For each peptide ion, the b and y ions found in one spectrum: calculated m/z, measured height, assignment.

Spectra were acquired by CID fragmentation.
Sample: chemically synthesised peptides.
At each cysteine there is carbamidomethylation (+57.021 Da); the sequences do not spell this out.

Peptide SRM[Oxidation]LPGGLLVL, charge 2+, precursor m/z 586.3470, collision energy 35
1. [941.524 12.0] b9
2. [828.440 4.0] b8
3. [668.434 4.0] y7
4. [520.800 100.0] b10^2+
5. [504.260 5.0] b4
6. [471.266 17.0] b9^2+
7. [457.338 2.0] y4
8. [414.723 1.0] b8^2+
9. [231.170 3.0] y2

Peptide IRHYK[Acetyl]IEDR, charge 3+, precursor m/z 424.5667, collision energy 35
1. [865.441 3.0] y6
2. [740.420 11.0] b5
3. [702.378 19.0] y5
4. [579.804 8.0] y8^2+
5. [570.315 11.0] b4
6. [549.291 24.0] b8^2+
7. [532.273 90.0] y4
8. [501.754 11.0] y7^2+
9. [491.777 15.0] b7^2+
10. [433.224 19.0] y6^2+
11. [419.188 39.0] y3
12. [407.251 55.0] b3
13. [370.714 100.0] b5^2+
14. [351.693 8.0] y5^2+
15. [290.146 29.0] y2
16. [285.661 4.0] b4^2+
17. [270.192 8.0] b2
18. [266.640 2.0] y4^2+
19. [204.129 2.0] b3^2+
20. [175.119 17.0] y1
21. [135.600 12.0] b2^2+

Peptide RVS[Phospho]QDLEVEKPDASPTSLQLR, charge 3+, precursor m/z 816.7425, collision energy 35
1. [1441.765 1.0] y13
2. [1312.722 2.0] y12
3. [1264.593 6.0] b10
4. [1184.627 100.0] y11
5. [1146.560 1.0] y20^2+
6. [1137.554 14.0] b20^2+
7. [1136.498 30.0] b9
8. [1097.025 3.0] y19^2+
9. [1087.574 8.0] y10
10. [1081.012 1.0] b19^2+
11. [1016.983 2.0] b18^2+
12. [1013.526 8.0] y18^2+
13. [1007.456 15.0] b8
14. [972.547 25.0] y9
15. [949.497 5.0] y17^2+
16. [908.387 18.0] b7
17. [901.510 19.0] y8
18. [891.983 12.0] y16^2+
19. [835.441 3.0] y15^2+
20. [779.345 11.0] b6
21. [774.359 7.0] b13^2+
22. [770.920 20.0] y14^2+
23. [738.840 9.0] b12^2+
24. [721.386 5.0] y13^2+
25. [717.425 5.0] y6
26. [681.327 10.0] b11^2+
27. [666.261 10.0] b5
28. [656.865 25.0] y12^2+
29. [632.800 7.0] b10^2+
30. [616.378 4.0] y5
31. [592.817 16.0] y11^2+
32. [568.753 15.0] b9^2+
33. [551.234 3.0] b4
34. [529.346 2.0] y4
35. [454.697 2.0] b7^2+
36. [416.262 3.0] y3
37. [407.743 2.0] y7^2+
38. [359.216 1.0] y6^2+
39. [256.177 3.0] b2

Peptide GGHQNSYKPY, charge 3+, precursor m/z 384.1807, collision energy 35
1. [657.324 6.0] y5
2. [581.243 2.0] b6
3. [570.292 43.0] y4
4. [547.257 4.0] y9^2+
5. [518.746 4.0] y8^2+
6. [494.211 8.0] b5
7. [485.230 7.0] b9^2+
8. [450.217 2.0] y7^2+
9. [407.229 17.0] y3
10. [372.657 100.0] b7^2+
11. [329.166 21.0] y5^2+
12. [291.125 20.0] b6^2+
13. [285.650 4.0] y4^2+
14. [279.134 5.0] y2
15. [252.109 2.0] b3
16. [247.609 3.0] b5^2+
17. [182.081 4.0] y1

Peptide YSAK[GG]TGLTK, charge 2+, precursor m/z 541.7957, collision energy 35
1. [936.479 20.0] b8
2. [919.521 20.0] y8
3. [835.431 35.0] b7
4. [832.489 76.0] y7
5. [761.452 47.0] y6
6. [722.347 7.0] b6
7. [665.325 20.0] b5
8. [564.278 38.0] b4
9. [519.314 100.0] y5
10. [468.743 4.0] b8^2+
11. [460.264 48.0] y8^2+
12. [418.266 36.0] y4
13. [416.748 95.0] y7^2+
14. [381.229 6.0] y6^2+
15. [361.677 2.0] b6^2+
16. [361.245 12.0] y3
17. [322.140 2.0] b3
18. [282.642 1.0] b4^2+
19. [260.160 1.0] y5^2+
20. [251.103 20.0] b2
21. [248.160 30.0] y2

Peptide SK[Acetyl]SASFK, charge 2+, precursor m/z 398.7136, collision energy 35
1. [709.388 1.0] y6
2. [650.314 2.0] b6
3. [539.282 100.0] y5
4. [503.246 1.0] b5
5. [452.250 8.0] y4
6. [416.214 2.0] b4
7. [381.213 23.0] y3
8. [355.198 10.0] y6^2+
9. [345.177 8.0] b3
10. [294.181 3.0] y2
11. [270.145 9.0] y5^2+
12. [258.145 35.0] b2
13. [252.127 5.0] b5^2+
14. [208.611 1.0] b4^2+
15. [147.113 4.0] y1

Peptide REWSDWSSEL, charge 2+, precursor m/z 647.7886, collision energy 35
1. [1163.475 9.0] b9
2. [1034.433 10.0] b8
3. [947.401 14.0] b7
4. [860.369 19.0] b6
5. [823.347 1.0] y7
6. [736.315 1.0] y6
7. [674.289 6.0] b5
8. [621.288 9.0] y5
9. [582.241 66.0] b9^2+
10. [559.262 14.0] b4
11. [517.720 3.0] b8^2+
12. [474.204 6.0] b7^2+
13. [472.230 4.0] b3
14. [435.209 7.0] y4
15. [430.688 3.0] b6^2+
16. [348.177 3.0] y3
17. [286.151 100.0] b2
18. [261.145 3.0] y2